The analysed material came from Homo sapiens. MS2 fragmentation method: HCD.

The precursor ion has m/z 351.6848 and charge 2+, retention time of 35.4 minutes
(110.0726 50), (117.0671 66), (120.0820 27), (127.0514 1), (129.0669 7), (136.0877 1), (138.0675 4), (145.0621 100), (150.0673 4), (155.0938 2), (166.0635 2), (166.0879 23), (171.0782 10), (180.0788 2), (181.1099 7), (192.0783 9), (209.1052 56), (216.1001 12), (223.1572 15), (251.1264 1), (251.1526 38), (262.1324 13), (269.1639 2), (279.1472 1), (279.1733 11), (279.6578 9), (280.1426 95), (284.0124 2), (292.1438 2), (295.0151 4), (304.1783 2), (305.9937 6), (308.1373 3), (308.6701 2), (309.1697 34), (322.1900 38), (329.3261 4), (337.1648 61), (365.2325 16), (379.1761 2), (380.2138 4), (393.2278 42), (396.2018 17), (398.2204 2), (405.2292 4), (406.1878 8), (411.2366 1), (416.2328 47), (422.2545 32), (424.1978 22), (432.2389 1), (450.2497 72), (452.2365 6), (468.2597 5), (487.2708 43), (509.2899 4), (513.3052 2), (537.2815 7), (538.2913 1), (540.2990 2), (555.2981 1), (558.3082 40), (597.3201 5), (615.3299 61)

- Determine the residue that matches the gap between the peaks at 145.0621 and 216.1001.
  The peaks are 71.0380 apart, matching alanine (A) with residue mass 71.0371.

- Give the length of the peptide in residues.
  Its length is 7 residues.

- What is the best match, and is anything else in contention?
  SGAAHLF, 99%

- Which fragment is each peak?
  145.0621 b2, 280.1426 internal AAH, 117.0671 a2, 337.1648 internal GAAH, 615.3299 y6, 209.1052 internal AH, 110.0726 Imm-H, 416.2328 y3, 487.2708 y4, 393.2278 internal AAHL, 558.3082 y5, 322.1900 internal AHL, 251.1526 internal HL, 120.0820 Imm-F, 166.0879 y1, 424.1978 b5, 396.2018 a5, 223.1572 internal HL-28, 216.1001 b3, 279.1733 y2, 279.6578 y5^2, 406.1878 b5-18, 181.1099 internal AH-28, 537.2815 b6, 129.0669 internal GA, 509.2899 a6, 398.2204 y3-18, 127.0514 b2-18